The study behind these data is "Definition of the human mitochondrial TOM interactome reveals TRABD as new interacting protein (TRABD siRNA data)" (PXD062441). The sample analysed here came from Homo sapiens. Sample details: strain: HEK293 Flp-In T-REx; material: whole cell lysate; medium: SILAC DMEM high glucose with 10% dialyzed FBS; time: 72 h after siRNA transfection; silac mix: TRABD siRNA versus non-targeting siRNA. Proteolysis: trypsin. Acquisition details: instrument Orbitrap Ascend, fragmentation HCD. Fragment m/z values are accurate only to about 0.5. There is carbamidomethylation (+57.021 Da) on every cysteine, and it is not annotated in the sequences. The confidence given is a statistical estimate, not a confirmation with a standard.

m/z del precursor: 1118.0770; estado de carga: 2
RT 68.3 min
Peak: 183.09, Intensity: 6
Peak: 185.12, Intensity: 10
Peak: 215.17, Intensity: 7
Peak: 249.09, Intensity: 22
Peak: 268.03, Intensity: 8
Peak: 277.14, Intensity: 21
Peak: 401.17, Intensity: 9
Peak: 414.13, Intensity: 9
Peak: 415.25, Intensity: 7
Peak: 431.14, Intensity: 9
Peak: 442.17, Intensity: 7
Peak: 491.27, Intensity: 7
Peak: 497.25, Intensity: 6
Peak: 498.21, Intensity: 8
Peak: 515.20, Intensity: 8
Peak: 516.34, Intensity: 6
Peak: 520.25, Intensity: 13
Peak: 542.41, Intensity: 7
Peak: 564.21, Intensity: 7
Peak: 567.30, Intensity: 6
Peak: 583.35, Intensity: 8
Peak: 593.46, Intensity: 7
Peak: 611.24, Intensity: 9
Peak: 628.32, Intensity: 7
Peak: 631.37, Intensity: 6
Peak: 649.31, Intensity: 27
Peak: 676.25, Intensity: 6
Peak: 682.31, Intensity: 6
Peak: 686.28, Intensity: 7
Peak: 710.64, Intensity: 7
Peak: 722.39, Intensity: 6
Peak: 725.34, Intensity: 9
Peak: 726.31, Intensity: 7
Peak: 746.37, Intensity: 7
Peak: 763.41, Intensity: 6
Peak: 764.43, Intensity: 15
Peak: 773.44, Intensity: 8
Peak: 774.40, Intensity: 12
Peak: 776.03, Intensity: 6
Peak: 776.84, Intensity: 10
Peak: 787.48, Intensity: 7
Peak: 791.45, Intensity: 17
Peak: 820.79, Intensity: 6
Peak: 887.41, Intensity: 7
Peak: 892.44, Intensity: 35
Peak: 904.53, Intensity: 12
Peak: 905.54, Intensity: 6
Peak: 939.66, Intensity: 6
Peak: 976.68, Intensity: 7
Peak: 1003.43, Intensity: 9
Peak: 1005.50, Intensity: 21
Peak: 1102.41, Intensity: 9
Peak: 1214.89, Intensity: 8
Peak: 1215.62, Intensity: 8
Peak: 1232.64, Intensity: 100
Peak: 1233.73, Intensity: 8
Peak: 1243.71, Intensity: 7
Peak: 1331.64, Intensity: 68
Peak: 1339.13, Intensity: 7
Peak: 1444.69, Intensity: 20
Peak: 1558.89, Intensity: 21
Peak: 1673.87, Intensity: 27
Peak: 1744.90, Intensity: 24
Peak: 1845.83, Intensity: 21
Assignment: IYLTADNLVLNLQDESFTR[Label:13C(6)15N(4)]
Confidence: 99%
Chemical formula: C93[13C]6H157N21[15N]4O33
Monoisotopic mass: 2234.1458 Da
Cleavages seen: 14 of 18
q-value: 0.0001
Protein match: Prohibitin-2 (PHB2, Q99623)
Taxon: Homo sapiens
Observed mass: 2234.139 Da
Residues the ladder does not order: I1-Y2, L10-N11, S16-T18
Assigned peaks: y1+ +R[Label:13C(6)15N(4)] (185.12); y4+ +SFT (520.25); y5+ +E (649.31); y6+ +D (764.43); y7+ +Q (892.44); y8+ +L (1005.50); y10+ +LN (1232.64); y11+ +V (1331.64); y12+ +L (1444.69); y13+ +N (1558.89); y14+ +D (1673.87); y15+ +A (1744.90); y16+ +T (1845.83); b2+ +IY (277.14); b4+ +LT (491.27); b7+ +ADN (791.45); b8+ +L (904.53); b9+ +V (1003.43); y5-H2O+ (631.37); y6-H2O+ (746.37); y10-NH3+ (1215.62); b7-H2O+ (773.44); b7-NH3+ (774.40); b8-NH3+ (887.41); a2+ (249.09); a7+ (763.41); b8+ iso1 (905.54); y10+ iso1 (1233.73)